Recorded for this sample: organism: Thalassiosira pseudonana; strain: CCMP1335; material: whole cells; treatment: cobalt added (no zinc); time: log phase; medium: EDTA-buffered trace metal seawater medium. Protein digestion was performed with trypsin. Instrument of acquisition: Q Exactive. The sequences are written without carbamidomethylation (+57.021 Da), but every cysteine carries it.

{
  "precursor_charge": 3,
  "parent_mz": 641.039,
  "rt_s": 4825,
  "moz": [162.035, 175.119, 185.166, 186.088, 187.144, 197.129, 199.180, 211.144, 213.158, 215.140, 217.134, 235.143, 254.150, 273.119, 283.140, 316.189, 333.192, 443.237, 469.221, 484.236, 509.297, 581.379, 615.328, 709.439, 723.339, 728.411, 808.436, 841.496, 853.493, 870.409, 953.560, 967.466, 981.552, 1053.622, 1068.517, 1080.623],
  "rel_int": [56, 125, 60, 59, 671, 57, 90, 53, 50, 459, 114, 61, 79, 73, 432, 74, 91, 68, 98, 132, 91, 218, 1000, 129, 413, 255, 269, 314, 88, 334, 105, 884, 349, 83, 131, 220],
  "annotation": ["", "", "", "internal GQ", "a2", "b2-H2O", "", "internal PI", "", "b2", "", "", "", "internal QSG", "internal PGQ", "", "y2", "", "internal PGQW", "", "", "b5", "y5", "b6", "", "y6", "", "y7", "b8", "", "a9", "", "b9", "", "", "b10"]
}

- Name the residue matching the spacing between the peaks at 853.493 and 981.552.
  The step is 128.059; glutamine (Q) has residue mass 128.059 and matches it.

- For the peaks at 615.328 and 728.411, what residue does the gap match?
  Between the peaks lies a gap of 113.083, matching leucine or isoleucine (L/I), for which the residue mass is 113.084.

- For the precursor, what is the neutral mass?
  The value is 1920.095 Da, the product of (m/z − 1.00728) and 3.

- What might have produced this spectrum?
  ITRPIQSGQVLLPGQWK 0.99

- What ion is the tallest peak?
  Peak at m/z 615.328, assigned y5: the last 5 residues (PGQWK), charge 1+.